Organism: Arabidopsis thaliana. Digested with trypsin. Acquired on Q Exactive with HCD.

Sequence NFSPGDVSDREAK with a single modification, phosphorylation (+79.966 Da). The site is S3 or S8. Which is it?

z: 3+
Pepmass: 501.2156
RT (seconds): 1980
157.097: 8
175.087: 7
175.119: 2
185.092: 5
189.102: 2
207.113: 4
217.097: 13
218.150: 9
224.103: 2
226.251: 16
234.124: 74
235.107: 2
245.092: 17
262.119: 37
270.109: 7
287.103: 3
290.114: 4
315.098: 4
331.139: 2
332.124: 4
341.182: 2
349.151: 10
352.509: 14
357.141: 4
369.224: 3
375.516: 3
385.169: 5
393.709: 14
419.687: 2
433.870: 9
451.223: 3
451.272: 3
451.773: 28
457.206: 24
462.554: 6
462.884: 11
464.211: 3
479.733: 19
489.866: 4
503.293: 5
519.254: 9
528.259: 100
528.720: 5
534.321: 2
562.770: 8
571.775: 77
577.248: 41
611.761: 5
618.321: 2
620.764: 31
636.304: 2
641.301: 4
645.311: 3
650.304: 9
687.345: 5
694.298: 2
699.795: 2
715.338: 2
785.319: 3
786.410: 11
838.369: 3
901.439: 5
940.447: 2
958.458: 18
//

So it is S8: NFSPGDVS[+79.9663]DREAK. Ion evidence (b3+ at 349.151, y9++ at 528.720 and y10++ at 577.248) fits S8, not S3.

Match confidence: 0.99
Peak labels: int(SP-CO) at 157.10, int(SP) at 185.09, int(FS-CO) at 207.11, int(FS-H2O) at 217.10, y2+ at 218.15, a2+ at 234.12, int(FS) at 235.11, b2-NH3+ at 245.09, b2+ at 262.12, int(PGD) at 270.11, b3-H2O+ at 331.14, b3-NH3+ at 332.12, b3+ at 349.15, int(SPGD) at 357.14, y10+++ at 385.17, y7-H3PO4++ at 393.71, y8-H3PO4++ at 451.22, y9-H3PO4++ at 479.73, y4+ at 503.29, y10-H3PO4++ at 528.26, y9++ at 528.72, y11-H3PO4++ at 571.78, y10++ at 577.25, y11-H2O++ at 611.76, y5+ at 618.32, y11++ at 620.76, y12-H3PO4++ at 645.31, y6-H3PO4+ at 687.35, y12++ at 694.30, y6+ at 785.32, y7-H3PO4+ at 786.41, y8-H3PO4+ at 901.44, y9-H3PO4+ at 958.46